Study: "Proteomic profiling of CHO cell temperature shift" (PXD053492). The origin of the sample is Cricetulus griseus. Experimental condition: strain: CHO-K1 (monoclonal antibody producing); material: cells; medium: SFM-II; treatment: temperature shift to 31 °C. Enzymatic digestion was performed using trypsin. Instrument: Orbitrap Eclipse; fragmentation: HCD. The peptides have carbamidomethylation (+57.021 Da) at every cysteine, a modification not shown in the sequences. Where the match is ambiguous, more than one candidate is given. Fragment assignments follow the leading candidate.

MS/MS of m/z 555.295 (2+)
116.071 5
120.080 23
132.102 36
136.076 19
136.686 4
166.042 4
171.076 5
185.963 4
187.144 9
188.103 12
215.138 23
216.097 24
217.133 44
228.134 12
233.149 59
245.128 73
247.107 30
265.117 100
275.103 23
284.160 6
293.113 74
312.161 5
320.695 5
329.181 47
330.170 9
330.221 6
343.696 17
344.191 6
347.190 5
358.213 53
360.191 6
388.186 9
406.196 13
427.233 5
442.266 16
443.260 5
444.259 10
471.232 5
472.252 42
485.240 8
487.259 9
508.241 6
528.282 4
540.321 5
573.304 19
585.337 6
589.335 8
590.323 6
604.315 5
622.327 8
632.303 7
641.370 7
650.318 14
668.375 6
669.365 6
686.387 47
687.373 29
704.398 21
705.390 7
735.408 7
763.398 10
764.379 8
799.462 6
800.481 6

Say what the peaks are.
132.10: y1, 233.15: y2, 347.19: y3, 704.40: y6, 293.11: b2, 406.20: b3, 650.32: b5, 763.40: b6, 215.14: y2-18, 329.18: y3-18, 442.27: y4-18, 589.34: y5-18, 590.32: y5-17, 686.39: y6-18, 687.37: y6-17, 799.46: y7-18, 275.10: b2-18, 388.19: b3-18, 485.24: b4-18, 632.30: b5-18, 265.12: a2, 735.41: a6, 188.10: int NT-28, 216.10: int NT, 217.13: int PF-28, 228.13: int LN, 245.13: int PF, 358.21: int LPF, 472.25: int PFLN, 573.30: int PFLNT, 120.08: immonium F, 136.08: immonium Y

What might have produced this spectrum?
1. EYLPFLNTL (confidence 99%)

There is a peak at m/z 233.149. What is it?
m/z 233.149 is assigned as y2, that is, the last 2 residues (TL), charge 1+.